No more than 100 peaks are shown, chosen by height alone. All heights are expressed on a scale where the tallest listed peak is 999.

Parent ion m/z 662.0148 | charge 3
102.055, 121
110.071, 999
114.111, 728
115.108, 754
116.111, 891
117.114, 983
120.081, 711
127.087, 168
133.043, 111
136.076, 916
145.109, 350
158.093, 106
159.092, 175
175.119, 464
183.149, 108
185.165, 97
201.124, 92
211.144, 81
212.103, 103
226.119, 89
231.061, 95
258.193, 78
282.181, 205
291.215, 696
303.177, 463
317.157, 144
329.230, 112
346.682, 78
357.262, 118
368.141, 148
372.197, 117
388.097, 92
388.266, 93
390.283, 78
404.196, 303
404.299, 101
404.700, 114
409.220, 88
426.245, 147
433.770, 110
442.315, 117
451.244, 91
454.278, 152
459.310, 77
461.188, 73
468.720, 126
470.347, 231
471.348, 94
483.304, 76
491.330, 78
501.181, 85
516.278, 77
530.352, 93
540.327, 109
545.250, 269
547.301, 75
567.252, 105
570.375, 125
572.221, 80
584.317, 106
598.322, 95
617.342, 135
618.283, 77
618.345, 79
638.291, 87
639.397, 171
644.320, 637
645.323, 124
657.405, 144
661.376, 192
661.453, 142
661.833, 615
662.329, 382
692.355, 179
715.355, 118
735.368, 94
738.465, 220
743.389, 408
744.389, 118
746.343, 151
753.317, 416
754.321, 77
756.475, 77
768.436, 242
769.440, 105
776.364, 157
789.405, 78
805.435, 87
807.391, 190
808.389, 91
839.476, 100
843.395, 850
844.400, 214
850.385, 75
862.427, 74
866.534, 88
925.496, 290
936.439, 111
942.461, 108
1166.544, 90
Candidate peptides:
- [iTRAQ4plex]-GDPMVVLSVVPGAAEDQR, 0.99
Modifications: an iTRAQ 4-plex tag on the N-terminus
Molecular formula: C82[13C]3H142N23[15N]O28S
Monoisotopic mass: 1983.0217 Da
Mass error: +0.4 ppm
Bonds covered: 10 of 17
From protein: Thioredoxin domain-containing protein 15 (Txndc15, Q6P6J9)
Location: 74-91
Order taken from the database: G1-D2, P3-M4, L7-V9, G12-A13, A14-D16
Assigned peaks: y1+ 175.119, y2+ 303.177, y5+ 618.283, y7+ 746.343, y8+ 843.395, y9+ 942.461, b2+ 317.157, b4+ 545.250, b5+ 644.320, b6+ 743.389, y1-NH3+ 158.093, b8-H2O+ 925.496, int PGA 226.119, imm E 102.055, tag ion 145.109, reporter 114.111, reporter 115.108, reporter 116.111, reporter 117.114, b5+ isotope 645.323, b6+ isotope 744.389, y8+ isotope 844.400

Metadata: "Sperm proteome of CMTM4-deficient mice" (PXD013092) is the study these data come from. The sample was prepared from Mus musculus. Experimental condition: material: sperm; itraq mix: Cmtm4 knockout and wild type. The proteins were cleaved with trypsin. MS/MS acquired on Q Exactive.